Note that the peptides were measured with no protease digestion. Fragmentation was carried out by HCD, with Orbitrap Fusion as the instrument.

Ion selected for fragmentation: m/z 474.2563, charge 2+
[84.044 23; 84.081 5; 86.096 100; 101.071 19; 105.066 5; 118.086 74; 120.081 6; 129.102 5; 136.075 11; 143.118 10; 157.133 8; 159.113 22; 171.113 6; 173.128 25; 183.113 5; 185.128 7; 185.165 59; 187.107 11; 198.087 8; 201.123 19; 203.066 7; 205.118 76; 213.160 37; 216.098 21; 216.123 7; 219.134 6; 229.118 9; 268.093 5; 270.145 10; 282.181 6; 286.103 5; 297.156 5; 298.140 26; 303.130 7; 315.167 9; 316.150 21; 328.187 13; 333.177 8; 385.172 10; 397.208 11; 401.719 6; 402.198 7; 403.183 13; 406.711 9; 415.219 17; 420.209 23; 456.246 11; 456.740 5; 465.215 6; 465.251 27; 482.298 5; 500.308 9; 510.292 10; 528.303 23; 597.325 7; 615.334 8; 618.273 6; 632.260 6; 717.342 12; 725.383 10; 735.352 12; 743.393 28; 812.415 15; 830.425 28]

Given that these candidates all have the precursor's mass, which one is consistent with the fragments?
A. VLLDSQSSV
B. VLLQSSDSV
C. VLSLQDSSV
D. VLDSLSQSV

D
Matched fragment ions of the b and y series: 8 for A, 6 for B, 6 for C and 12 for D.

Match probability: 0.99
Annotated peaks: [(84.044, "immonium Q-NH3"), (86.096, "immonium L/I"), (101.071, "immonium Q"), (118.086, "y1"), (173.128, "int. SL-CO"), (183.113, "int. SL-H2O"), (185.165, "a2"), (187.107, "y2-H2O"), (198.087, "int. SQ-H2O"), (201.123, "int. SL"), (203.066, "int. DS"), (205.118, "y2"), (213.160, "b2"), (216.098, "int. SQ"), (229.118, "int. LD"), (303.130, "int. SQS"), (315.167, "y3-H2O"), (316.150, "y3-NH3"), (328.187, "b3"), (333.177, "y3"), (397.208, "b4-H2O"), (402.198, "y4-H2O"), (403.183, "y4-NH3"), (415.219, "b4"), (420.209, "y4"), (465.251, "precursor-H2O++"), (500.308, "a5"), (510.292, "b5-H2O"), (528.303, "b5"), (597.325, "b6-H2O"), (615.334, "b6"), (717.342, "y7-H2O"), (725.383, "b7-H2O"), (735.352, "y7"), (743.393, "b7"), (812.415, "b8-H2O"), (830.425, "b8")]